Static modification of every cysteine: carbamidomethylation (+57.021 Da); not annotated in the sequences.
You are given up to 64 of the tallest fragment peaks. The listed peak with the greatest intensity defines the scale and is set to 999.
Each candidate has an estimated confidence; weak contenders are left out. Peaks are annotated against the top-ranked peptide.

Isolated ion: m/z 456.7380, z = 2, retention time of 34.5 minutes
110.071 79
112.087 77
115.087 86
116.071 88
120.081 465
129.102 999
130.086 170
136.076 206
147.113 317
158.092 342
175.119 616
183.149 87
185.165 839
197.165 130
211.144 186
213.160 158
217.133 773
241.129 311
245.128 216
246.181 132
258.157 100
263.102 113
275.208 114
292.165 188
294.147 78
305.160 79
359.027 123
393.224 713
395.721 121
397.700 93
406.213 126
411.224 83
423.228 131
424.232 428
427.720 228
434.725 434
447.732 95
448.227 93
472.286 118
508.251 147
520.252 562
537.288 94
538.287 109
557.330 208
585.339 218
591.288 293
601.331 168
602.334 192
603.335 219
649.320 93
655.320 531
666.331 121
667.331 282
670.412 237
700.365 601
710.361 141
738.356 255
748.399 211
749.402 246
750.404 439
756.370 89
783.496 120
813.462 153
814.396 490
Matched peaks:
| m/z | ion |
|---|---|
| 112.087 | imm R-NH3 |
| 120.081 | imm F |
| 158.092 | y1-NH3 |
| 175.119 | y1 |
| 241.129 | b2-NH3 |
| 258.157 | b2 |
| 305.160 | y2-NH3 |
| 393.224 | y3 |
| 397.700 | y6-NH3++ |
| 406.213 | y6++ |
| 447.732 | precursor-H2O++ |
| 448.227 | precursor-NH3++ |
| 508.251 | y4 |
| 520.252 | b4 |
| 591.288 | b5 |
| 655.320 | y5 |
| 710.361 | a6 |
| 738.356 | b6 |
Assignment: TRFDAFR (almost certain)
Elemental formula: C41H61N13O11
Monoisotopic mass: 911.4613 Da
Mass error: +0.1 ppm
Share of listed intensity explained: 32%
Bond coverage: 6 of 6
Source protein: anthranilate synthase (A0A0F7SWV7)
Precursor neutral mass: 911.461 Da

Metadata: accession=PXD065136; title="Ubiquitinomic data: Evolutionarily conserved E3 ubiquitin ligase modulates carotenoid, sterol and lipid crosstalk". Source species: Phaffia rhodozyma. Sample conditions: strain: CBS 6938; material: cells; time: 12 h culture; extract: K-ε-GG ubiquitin remnant peptide enrichment. Peptides were generated by digestion with trypsin. Mass spectrometer: Q Exactive HF-X. Fragmentation method: HCD.